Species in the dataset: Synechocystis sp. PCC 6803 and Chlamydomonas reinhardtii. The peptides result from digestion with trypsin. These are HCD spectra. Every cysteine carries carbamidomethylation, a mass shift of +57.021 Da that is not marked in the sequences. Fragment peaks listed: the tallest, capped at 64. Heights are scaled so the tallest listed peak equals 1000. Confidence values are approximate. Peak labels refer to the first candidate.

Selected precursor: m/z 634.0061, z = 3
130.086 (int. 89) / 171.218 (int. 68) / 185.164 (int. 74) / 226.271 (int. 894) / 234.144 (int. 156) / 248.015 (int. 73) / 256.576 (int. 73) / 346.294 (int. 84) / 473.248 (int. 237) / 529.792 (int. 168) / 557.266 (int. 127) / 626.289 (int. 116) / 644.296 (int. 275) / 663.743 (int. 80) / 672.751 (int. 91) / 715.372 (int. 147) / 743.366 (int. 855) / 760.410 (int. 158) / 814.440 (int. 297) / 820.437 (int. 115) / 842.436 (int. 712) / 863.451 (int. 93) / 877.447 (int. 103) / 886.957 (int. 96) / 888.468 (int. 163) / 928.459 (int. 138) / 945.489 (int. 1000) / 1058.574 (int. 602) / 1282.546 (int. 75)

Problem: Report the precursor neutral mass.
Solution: 1898.996 Da, from (m/z − 1.00728) × 3.

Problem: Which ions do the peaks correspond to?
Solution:
- y2, 234.144
- y6, 760.410
- y7, 888.468
- y8, 945.489
- y8 2+, 473.248
- y9, 1058.574
- y9 2+, 529.792
- b5, 557.266
- b6, 644.296
- b7, 743.366
- b8, 842.436
- b16 2+, 877.447
- y1-NH3, 130.086
- y8-NH3, 928.459
- b6-H2O, 626.289
- a7, 715.372
- a8, 814.440

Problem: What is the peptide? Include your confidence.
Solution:
1. VREGDSVVIGQCRPLSK: 99%

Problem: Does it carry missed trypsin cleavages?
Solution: 1 altogether: after R2.

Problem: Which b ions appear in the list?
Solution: b5, b6, b7, b8 and b16.

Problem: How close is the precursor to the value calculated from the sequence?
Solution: The calculated m/z equals 634.0072; accordingly, the error equals -1.7 ppm.

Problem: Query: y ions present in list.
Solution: y2, y6, y7, y8 and y9.